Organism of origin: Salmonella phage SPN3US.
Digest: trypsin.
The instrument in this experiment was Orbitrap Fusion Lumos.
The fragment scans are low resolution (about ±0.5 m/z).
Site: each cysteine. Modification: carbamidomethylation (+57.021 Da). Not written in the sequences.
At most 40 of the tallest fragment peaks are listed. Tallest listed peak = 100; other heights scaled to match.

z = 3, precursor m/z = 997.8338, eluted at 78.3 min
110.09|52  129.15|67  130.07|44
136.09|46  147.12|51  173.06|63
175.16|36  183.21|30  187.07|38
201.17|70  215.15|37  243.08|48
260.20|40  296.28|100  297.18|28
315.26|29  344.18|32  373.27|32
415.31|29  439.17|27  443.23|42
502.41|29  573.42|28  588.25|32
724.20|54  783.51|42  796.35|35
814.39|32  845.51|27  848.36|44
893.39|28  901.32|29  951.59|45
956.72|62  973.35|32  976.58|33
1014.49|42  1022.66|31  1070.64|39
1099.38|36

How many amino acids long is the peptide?
A total of 26 residues.

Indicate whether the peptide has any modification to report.
Yes. Modification list: oxidation on M7.

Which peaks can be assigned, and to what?
  147.12 y1 +K
  260.20 y2 +L
  373.27 y3 +L
  502.41 y4 +E
  573.42 y5 +A
  814.39 y7 +QL
  951.59 y8 +H
  1022.66 y9 +A
  724.20 y13²⁺
  956.72 y17²⁺
  1014.49 y18²⁺ +D
  1070.64 y19²⁺ +L
  796.35 y21³⁺ +VM[Oxidation]
  893.39 y23³⁺ +EY
  201.17 b2 +VT
  443.23 b4 +IE
  129.15 y1-H2O
  173.06 a2
  415.31 a4
  110.09 imm. H
  136.09 imm. Y

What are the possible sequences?
VTIEYVM[Oxidation]LDHVNDGTEHAHQLAELLK (very high, 99%)

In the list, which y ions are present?
y1, y2, y3, y4, y5, y7, y8, y9, y13, y17, y18, y19, y21 and y23.

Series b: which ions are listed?
b2 and b4.

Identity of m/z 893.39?
m/z 893.39 is due to y23³⁺, that is, the last 23 residues (EYVMLDHVNDGTEHAHQLAELLK), charge 3+.